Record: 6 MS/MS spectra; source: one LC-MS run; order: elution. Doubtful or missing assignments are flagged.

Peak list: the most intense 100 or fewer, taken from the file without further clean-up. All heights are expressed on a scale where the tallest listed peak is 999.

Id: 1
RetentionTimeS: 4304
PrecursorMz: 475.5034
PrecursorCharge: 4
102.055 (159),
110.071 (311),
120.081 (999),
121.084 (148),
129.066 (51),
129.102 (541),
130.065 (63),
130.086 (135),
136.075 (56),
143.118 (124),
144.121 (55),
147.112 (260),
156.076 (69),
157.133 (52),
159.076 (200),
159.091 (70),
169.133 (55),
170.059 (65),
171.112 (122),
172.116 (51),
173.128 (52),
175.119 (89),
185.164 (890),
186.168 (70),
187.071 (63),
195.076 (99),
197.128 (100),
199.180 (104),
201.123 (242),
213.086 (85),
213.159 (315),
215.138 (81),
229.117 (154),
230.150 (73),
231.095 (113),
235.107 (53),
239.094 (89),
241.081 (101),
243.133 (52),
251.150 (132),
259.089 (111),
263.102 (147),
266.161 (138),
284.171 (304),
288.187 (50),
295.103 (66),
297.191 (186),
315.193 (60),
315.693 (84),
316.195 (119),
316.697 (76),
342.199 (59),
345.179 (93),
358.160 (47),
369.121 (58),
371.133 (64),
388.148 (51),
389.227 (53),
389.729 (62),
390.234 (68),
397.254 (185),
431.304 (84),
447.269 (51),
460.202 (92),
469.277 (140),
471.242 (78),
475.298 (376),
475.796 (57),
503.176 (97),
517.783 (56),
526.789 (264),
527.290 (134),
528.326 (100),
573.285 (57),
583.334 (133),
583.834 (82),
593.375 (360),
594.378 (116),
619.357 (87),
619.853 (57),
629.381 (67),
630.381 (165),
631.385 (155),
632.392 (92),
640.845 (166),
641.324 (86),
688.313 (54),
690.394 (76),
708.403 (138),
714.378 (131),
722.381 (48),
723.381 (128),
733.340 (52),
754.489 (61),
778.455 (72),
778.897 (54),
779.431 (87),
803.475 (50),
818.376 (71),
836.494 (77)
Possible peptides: {"LVEEFDIDTKDPVIHK selected as M+1": "firm"}
Elemental formula: C86H136N20O28; Theoretical neutral mass: 1896.9833 Da; Backbone bonds with an ion: 13 of 15
Interpreted peaks: 102.055 is Imm-E; 110.071 is Imm-H; 120.081 is Imm-F; 121.084 is Imm-F isotope; 129.102 is y1-H2O+; 130.086 is y1-NH3+; 147.112 is y1+; 169.133 is internal PV-CO; 185.164 is a2+; 186.168 is a2+ isotope; 197.128 is internal PV; 201.123 is internal VE-CO; 213.086 is internal DP; 213.159 is b2+; 229.117 is internal VE; 230.150 is internal TK; 235.107 is internal FD-CO; 251.150 is internal IH; 263.102 is internal FD; 266.161 is y2-H2O+; 284.171 is y2+; 297.191 is y5++; 342.199 is b3+; 345.179 is internal DTK; 358.160 is internal VEE; 389.227 is y10+++; 397.254 is y3+; 447.269 is internal PVIH; 460.202 is internal DTKD; 469.277 is y8++; 471.242 is b4+; 517.783 is y9-H2O++; 526.789 is y9++; 527.290 is y9++ isotope; 583.334 is y10++; 583.834 is y10++ isotope; 593.375 is y5+; 594.378 is y5+ isotope; 640.845 is y11++; 690.394 is y6-H2O+; 708.403 is y6+; 714.378 is y12++; 733.340 is b6+; 778.897 is y13++; 836.494 is y7+

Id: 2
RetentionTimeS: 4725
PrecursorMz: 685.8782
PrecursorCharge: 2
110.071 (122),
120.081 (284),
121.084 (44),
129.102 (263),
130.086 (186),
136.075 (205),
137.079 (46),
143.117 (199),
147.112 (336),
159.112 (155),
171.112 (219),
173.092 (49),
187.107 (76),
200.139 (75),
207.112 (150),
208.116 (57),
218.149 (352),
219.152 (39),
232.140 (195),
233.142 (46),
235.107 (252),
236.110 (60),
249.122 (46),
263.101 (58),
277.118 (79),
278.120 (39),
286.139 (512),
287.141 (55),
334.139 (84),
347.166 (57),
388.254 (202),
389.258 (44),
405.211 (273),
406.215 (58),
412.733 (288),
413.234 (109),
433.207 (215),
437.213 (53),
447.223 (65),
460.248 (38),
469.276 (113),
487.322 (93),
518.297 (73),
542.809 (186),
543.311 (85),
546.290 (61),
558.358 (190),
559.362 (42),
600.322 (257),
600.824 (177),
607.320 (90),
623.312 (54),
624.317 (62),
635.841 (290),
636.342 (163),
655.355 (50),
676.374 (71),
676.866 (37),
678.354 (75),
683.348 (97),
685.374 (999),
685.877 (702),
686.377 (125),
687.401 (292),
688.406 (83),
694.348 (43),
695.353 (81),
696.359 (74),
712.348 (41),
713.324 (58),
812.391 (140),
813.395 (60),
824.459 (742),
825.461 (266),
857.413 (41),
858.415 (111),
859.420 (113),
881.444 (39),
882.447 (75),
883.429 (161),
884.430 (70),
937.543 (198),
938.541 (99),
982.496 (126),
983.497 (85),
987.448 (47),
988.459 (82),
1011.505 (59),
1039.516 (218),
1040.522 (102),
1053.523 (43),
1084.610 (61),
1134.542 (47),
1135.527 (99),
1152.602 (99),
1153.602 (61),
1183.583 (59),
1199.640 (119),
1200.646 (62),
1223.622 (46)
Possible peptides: {"VADFIHEAVGLAK selected as M+1": "firm"}
Elemental formula: C63H100N16O18; Theoretical neutral mass: 1368.7402 Da; Backbone bonds with an ion: 12 of 12
Interpreted peaks: 110.071 is Imm-H; 120.081 is Imm-F; 121.084 is Imm-F isotope; 129.102 is y1-H2O+; 130.086 is y1-NH3+; 143.117 is a2+; 147.112 is y1+; 171.112 is b2+; 200.139 is y2-H2O+; 218.149 is y2+; 219.152 is y2+ isotope; 235.107 is internal DF-CO; 236.110 is internal DF-CO isotope; 263.101 is internal DF; 286.139 is b3+; 287.141 is b3+ isotope; 334.139 is internal ADF; 388.254 is y4+; 389.258 is y4+ isotope; 405.211 is a4+; 406.215 is a4+ isotope; 412.733 is y8++; 413.234 is y8++ isotope; 433.207 is b4+; 437.213 is internal HEAV; 447.223 is internal ADFI; 469.276 is y9++; 487.322 is y5+; 518.297 is a5+; 542.809 is y10++; 543.311 is y10++ isotope; 546.290 is b5+; 558.358 is y6+; 559.362 is y6+ isotope; 600.322 is y11++; 600.824 is y11++ isotope; 635.841 is y12++; 636.342 is y12++ isotope; 655.355 is a6+; 676.374 is parent-H2O++; 676.866 is parent-NH3++; 683.348 is b6+; 685.374 is parent++; 685.877 is parent++ isotope; 686.377 is parent++ 2nd isotope; 812.391 is b7+; 813.395 is b7+ isotope; 824.459 is y8+; 825.461 is y8+ isotope; 883.429 is b8+; 884.430 is b8+ isotope; 937.543 is y9+; 938.541 is y9+ isotope; 982.496 is b9+; 983.497 is b9+ isotope; 1039.516 is b10+; 1040.522 is b10+ isotope; 1084.610 is y10+; 1152.602 is b11+; 1153.602 is b11+ isotope; 1199.640 is y11+; 1200.646 is y11+ isotope

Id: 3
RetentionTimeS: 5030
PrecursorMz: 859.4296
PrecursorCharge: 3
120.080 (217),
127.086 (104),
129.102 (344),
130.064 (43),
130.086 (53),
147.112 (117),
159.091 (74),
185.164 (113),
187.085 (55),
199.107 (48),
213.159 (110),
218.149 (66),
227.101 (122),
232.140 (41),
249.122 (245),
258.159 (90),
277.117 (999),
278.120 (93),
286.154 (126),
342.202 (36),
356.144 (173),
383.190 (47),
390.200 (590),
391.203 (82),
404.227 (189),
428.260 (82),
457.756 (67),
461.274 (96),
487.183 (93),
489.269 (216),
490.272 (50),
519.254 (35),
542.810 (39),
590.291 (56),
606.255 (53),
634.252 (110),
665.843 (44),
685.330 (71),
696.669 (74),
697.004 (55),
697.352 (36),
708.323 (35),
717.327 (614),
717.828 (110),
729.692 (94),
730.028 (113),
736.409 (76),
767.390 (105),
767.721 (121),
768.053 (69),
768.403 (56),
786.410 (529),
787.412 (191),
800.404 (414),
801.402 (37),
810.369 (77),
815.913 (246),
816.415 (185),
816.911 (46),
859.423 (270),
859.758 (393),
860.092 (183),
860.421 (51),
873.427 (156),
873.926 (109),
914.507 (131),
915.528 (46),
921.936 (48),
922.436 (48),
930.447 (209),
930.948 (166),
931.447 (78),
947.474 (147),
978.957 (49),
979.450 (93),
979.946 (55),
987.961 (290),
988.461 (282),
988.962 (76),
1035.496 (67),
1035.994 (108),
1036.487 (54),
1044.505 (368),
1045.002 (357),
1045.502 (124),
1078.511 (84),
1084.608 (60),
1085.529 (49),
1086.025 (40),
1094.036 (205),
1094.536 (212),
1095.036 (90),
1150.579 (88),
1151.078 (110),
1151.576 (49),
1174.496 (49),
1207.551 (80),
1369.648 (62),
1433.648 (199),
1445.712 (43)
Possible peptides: {"FEIVLDNN(+0.98)GKDMDAVKPVADWAK": "firm"}
Elemental formula: C115H178N28O37S; Theoretical neutral mass: 2575.2628 Da; Backbone bonds with an ion: 17 of 22
Interpreted peaks: 120.080 is Imm-F; 129.102 is y1-H2O+; 130.086 is y1-NH3+; 147.112 is y1+; 159.091 is Imm-W; 185.164 is internal IV-CO; 213.159 is internal IV; 218.149 is y2+; 249.122 is a2+; 277.117 is b2+; 278.120 is b2+ isotope; 342.202 is internal EIV; 383.190 is internal PVAD; 390.200 is b3+; 391.203 is b3+ isotope; 404.227 is y3+; 457.756 is y8++; 461.274 is a4+; 489.269 is b4+; 490.272 is b4+ isotope; 519.254 is y4+; 542.810 is y10++; 590.291 is y5+; 665.843 is y12++; 729.692 is y20+++; 730.028 is y20+++ isotope; 767.390 is y21+++; 767.721 is y21+++ isotope; 768.053 is y21+++ 2nd isotope; 786.410 is y7+; 787.412 is y7+ isotope; 815.913 is y15++; 816.415 is y15++ isotope; 816.911 is y15++ 2nd isotope; 859.423 is parent+++; 859.758 is parent+++ isotope; 860.092 is parent+++ 2nd isotope; 860.421 is parent+++ 3rd isotope; 873.427 is y16++; 873.926 is y16++ isotope; 914.507 is y8+; 921.936 is y17-NH3++; 922.436 is y17-NH3++ isotope; 930.447 is y17++; 930.948 is y17++ isotope; 931.447 is y17++ 2nd isotope; 978.957 is y18-H2O++; 979.450 is y18-NH3++; 979.946 is y18-NH3++ isotope; 987.961 is y18++; 988.461 is y18++ isotope; 988.962 is y18++ 2nd isotope; 1035.496 is y19-H2O++; 1035.994 is y19-NH3++; 1044.505 is y19++; 1045.002 is y19++ isotope; 1045.502 is y19++ 2nd isotope; 1078.511 is b20-NH3++; 1084.608 is y10+; 1085.529 is y20-NH3++; 1086.025 is y20-NH3++ isotope; 1094.036 is y20++; 1094.536 is y20++ isotope; 1095.036 is y20++ 2nd isotope; 1150.579 is y21++; 1151.078 is y21++ isotope; 1151.576 is y21++ 2nd isotope; 1445.712 is y13+

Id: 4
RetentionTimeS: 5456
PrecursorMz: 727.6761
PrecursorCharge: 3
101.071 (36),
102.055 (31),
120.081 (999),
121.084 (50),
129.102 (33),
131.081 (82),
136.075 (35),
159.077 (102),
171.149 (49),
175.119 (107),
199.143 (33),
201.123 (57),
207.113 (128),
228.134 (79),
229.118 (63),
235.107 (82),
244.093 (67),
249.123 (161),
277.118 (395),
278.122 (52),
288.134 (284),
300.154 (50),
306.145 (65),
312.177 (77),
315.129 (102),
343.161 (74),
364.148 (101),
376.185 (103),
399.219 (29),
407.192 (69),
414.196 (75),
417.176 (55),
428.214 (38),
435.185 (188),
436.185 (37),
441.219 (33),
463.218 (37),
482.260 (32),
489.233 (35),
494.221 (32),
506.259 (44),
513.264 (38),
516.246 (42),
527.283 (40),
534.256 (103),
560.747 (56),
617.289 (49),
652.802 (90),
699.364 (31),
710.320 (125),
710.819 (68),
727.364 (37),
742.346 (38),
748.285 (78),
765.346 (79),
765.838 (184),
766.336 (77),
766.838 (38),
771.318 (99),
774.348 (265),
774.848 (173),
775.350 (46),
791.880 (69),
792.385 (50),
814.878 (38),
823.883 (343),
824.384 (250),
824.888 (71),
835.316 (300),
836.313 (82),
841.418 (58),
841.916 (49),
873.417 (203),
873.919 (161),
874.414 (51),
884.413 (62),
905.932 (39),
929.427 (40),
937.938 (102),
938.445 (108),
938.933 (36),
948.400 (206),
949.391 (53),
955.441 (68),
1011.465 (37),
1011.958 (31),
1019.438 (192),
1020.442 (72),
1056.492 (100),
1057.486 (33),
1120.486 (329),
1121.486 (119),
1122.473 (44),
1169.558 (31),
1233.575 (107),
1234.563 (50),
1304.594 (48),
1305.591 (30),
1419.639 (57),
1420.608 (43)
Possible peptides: {"ASFEVVQDALTALSC(+57.02)M(+15.99)EHR selected as M+1": "firm"}
Elemental formula: C91H146N26O32S2; Theoretical neutral mass: 2179.0038 Da; Backbone bonds with an ion: 16 of 18
Interpreted peaks: 101.071 is Imm-Q; 102.055 is Imm-E; 120.081 is Imm-F; 121.084 is Imm-F isotope; 131.081 is a2+; 159.077 is b2+; 171.149 is internal VV-CO; 175.119 is y1+; 199.143 is internal VV; 201.123 is internal LS; 207.113 is internal SF-CO; 228.134 is internal VQ; 229.118 is internal EV; 235.107 is internal SF; 244.093 is internal QD; 249.123 is internal FE-CO; 277.118 is internal FE; 278.122 is internal FE isotope; 288.134 is b3-H2O+; 300.154 is internal DAL; 306.145 is b3+; 312.177 is y2+; 315.129 is internal QDA; 343.161 is internal VQD; 364.148 is internal SFE; 376.185 is internal FEV; 407.192 is a4+; 414.196 is internal VQDA; 417.176 is b4-H2O+; 428.214 is internal QDAL; 435.185 is b4+; 436.185 is b4+ isotope; 441.219 is y3+; 463.218 is internal SFEV; 506.259 is a5+; 516.246 is b5-H2O+; 534.256 is b5+; 560.747 is y9++; 617.289 is y10++; 652.802 is y11++; 710.320 is y12++; 710.819 is y12++ isotope; 742.346 is y13-CH4SO++; 748.285 is y5+; 765.346 is y13-H2O++; 765.838 is y13-NH3++; 766.336 is y13-NH3++ isotope; 766.838 is y13-NH3++ 2nd isotope; 771.318 is y6-CH4SO+; 774.348 is y13++; 774.848 is y13++ isotope; 775.350 is y13++ 2nd isotope; 791.880 is y14-CH4SO++; 792.385 is y14-CH4SO++ isotope; 814.878 is y14-H2O++; 823.883 is y14++; 824.384 is y14++ isotope; 824.888 is y14++ 2nd isotope; 835.316 is y6+; 836.313 is y6+ isotope; 841.418 is y15-CH4SO++; 841.916 is y15-CH4SO++ isotope; 873.417 is y15++; 873.919 is y15++ isotope; 874.414 is y15++ 2nd isotope; 929.427 is b9-H2O+; 937.938 is y16++; 938.445 is y16++ isotope; 948.400 is y7+; 955.441 is y8-CH4SO+; 1011.465 is y17++; 1019.438 is y8+; 1020.442 is y8+ isotope; 1056.492 is y9-CH4SO+; 1120.486 is y9+; 1121.486 is y9+ isotope; 1233.575 is y10+; 1304.594 is y11+; 1305.591 is y11+ isotope; 1419.639 is y12+

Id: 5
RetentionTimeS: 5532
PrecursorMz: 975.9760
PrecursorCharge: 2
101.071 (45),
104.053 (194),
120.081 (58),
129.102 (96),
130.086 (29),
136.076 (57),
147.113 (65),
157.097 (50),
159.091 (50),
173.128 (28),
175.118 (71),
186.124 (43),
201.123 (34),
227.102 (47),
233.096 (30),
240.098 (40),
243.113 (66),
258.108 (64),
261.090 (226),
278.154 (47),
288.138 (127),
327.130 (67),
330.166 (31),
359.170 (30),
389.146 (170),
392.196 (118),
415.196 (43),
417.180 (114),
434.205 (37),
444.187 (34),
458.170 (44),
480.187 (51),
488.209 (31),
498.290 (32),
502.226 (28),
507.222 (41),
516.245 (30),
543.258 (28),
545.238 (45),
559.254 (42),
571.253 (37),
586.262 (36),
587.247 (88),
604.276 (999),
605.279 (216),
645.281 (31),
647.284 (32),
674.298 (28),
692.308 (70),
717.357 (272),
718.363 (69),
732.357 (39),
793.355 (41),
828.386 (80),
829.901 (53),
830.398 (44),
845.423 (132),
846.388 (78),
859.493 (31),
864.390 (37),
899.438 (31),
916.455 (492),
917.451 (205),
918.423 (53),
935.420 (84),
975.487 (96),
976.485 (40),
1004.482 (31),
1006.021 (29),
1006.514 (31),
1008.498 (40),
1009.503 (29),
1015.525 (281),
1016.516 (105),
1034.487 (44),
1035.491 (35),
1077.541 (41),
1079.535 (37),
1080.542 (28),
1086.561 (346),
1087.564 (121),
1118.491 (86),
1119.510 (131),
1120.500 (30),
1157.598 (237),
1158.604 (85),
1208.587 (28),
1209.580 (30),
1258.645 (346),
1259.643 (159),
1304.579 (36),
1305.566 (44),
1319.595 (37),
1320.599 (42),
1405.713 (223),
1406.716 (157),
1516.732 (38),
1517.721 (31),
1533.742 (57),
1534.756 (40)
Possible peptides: {"GVMEQFTAAVAQLPDNMK selected as M+1": "firm"}
Elemental formula: C84H136N22O27S2; Theoretical neutral mass: 1948.9387 Da; Backbone bonds with an ion: 16 of 17
Interpreted peaks: 101.071 is Imm-Q; 104.053 is Imm-M; 120.081 is Imm-F; 129.102 is a2+; 130.086 is y1-NH3+; 147.113 is y1+; 157.097 is b2+; 233.096 is internal ME-CO; 240.098 is internal EQ-H2O; 258.108 is internal EQ; 261.090 is internal ME; 278.154 is y2+; 288.138 is b3+; 327.130 is internal PDN; 389.146 is internal MEQ; 392.196 is y3+; 417.180 is b4+; 458.170 is internal PDNM; 507.222 is y4+; 545.238 is b5+; 586.262 is y5-H2O+; 587.247 is y5-NH3+; 604.276 is y5+; 605.279 is y5+ isotope; 674.298 is b6-H2O+; 692.308 is b6+; 717.357 is y6+; 718.363 is y6+ isotope; 793.355 is b7+; 828.386 is y7-NH3+; 845.423 is y7+; 846.388 is b8-H2O+; 864.390 is b8+; 916.455 is y8+; 917.451 is y8+ isotope; 935.420 is b9+; 1015.525 is y9+; 1034.487 is b10+; 1035.491 is b10+ isotope; 1086.561 is y10+; 1087.564 is y10+ isotope; 1157.598 is y11+; 1158.604 is y11+ isotope; 1258.645 is y12+; 1259.643 is y12+ isotope; 1405.713 is y13+; 1406.716 is y13+ isotope; 1516.732 is y14-NH3+

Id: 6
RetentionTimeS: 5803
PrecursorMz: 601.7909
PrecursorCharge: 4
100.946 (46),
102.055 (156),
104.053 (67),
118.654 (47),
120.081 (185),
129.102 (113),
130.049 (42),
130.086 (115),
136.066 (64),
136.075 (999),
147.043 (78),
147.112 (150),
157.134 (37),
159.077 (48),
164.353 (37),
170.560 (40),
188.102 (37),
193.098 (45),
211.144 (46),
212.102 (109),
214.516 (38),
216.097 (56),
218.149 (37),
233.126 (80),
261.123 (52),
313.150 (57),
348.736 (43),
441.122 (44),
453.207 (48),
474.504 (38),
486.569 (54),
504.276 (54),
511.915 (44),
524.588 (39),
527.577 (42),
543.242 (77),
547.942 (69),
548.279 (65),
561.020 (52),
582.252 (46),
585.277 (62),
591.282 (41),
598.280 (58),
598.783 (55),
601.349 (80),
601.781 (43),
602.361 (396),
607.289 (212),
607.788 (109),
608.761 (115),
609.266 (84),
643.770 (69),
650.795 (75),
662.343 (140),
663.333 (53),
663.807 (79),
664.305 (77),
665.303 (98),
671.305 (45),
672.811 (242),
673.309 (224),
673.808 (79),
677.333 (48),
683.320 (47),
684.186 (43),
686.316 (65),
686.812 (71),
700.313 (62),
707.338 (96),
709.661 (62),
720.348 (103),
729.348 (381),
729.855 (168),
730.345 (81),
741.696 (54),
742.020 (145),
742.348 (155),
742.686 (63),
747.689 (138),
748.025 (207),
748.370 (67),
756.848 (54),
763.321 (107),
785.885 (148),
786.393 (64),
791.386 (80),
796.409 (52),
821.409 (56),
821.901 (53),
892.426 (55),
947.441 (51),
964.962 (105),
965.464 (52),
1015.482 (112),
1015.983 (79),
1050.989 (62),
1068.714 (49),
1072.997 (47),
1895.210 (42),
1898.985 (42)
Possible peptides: unknown

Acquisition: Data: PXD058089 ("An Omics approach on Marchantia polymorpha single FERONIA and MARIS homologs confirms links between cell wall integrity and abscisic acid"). The sample was taken from Marchantia polymorpha. Sample details: run type: fraction series; material: thallus with rhizoids; pooled conditions: Tak-1, Tak-2, Mpfer-1, Mpmri-1; extract: strong cation exchange fractionation; fraction: SCX fraction 8. Proteins were proteolysed with trypsin. The spectra come from Q Exactive Plus, and fragmentation was by HCD.